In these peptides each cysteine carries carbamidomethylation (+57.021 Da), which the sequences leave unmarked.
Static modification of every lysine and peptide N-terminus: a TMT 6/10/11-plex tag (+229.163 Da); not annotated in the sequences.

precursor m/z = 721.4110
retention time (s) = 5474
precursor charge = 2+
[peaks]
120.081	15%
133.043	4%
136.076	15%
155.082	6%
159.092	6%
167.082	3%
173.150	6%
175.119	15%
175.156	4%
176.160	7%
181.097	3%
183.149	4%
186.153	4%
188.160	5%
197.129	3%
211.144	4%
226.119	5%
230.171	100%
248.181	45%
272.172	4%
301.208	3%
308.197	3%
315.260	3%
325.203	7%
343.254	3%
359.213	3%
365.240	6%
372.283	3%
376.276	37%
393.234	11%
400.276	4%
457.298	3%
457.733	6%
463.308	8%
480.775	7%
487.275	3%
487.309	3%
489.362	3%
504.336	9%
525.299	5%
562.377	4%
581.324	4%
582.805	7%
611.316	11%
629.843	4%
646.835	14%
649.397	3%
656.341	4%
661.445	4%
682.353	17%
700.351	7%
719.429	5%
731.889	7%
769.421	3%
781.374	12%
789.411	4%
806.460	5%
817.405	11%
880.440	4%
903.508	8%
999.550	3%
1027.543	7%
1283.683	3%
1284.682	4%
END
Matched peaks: [(376.276, "y1"), (463.308, "y2"), (562.377, "y3"), (661.445, "y4"), (525.299, "y7++"), (393.234, "b1"), (781.374, "b4"), (880.440, "b5"), (365.240, "a1"), (136.076, "imm(Y)"), (159.092, "imm(W)"), (230.171, "intact tag")]
Call: YWSDVVSK
Match confidence: high
Modified residues: only the fixed ones
Chemical formula: C62[13C]8H106N12[15N]2O18
Error: +3.9 ppm
Intensity explained: 39%
From protein: Testis-expressed protein 2 (Tex2, Q6ZPJ0)
Taxon: Mus musculus

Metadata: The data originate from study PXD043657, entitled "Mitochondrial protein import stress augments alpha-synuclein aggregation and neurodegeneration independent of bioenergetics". Biological source: Mus musculus. Conditions of this sample: material: spinal cord, Triton X-100 insoluble fraction; extract: 0.5% Triton X-100 insoluble fraction. The digestion used trypsin. Spectrometer: Orbitrap Fusion Lumos.